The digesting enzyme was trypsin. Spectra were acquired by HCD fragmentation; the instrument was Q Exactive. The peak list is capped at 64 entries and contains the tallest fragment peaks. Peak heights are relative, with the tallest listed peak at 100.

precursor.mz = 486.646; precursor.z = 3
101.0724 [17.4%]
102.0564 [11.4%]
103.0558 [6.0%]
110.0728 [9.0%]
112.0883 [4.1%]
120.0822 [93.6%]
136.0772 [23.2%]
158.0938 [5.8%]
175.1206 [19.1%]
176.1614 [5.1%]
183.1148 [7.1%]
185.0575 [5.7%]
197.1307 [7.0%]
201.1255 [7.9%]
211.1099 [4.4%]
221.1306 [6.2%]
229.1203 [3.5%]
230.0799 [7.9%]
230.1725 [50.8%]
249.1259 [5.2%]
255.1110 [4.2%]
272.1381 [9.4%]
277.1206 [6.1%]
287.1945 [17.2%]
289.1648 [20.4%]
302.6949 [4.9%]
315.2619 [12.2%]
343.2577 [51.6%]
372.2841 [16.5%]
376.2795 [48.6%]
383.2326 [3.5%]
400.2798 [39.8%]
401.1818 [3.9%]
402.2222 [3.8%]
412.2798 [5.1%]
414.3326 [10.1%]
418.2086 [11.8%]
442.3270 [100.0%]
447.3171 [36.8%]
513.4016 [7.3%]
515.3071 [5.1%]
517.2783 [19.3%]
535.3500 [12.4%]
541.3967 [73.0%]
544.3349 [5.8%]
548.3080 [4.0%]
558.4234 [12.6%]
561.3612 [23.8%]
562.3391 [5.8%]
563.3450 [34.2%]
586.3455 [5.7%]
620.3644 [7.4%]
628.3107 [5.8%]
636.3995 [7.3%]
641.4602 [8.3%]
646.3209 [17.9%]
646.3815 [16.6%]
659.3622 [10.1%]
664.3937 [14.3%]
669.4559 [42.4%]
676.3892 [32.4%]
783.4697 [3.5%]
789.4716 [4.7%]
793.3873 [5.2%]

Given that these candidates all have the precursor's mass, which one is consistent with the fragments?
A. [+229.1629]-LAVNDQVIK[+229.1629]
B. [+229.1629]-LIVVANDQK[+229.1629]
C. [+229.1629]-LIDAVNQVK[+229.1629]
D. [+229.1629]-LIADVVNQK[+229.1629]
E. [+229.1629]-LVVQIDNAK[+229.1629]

Select E ([+229.1629]-LVVQIDNAK[+229.1629]).

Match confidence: very high, 99%
Ions assigned: imm(Q) = 101.07, internal ID-CO = 201.13, internal ID = 229.12, internal DN = 230.08, intact tag = 230.17, a1 = 315.26, b1 = 343.26, y1 = 376.28, a2 = 414.33, b2 = 442.33, y2 = 447.32, a3 = 513.40, b3 = 541.40, y3-NH3 = 544.33, y3 = 561.36, a4 = 641.46, y4-NH3 = 659.36, b4 = 669.46, y4 = 676.39, y5 = 789.47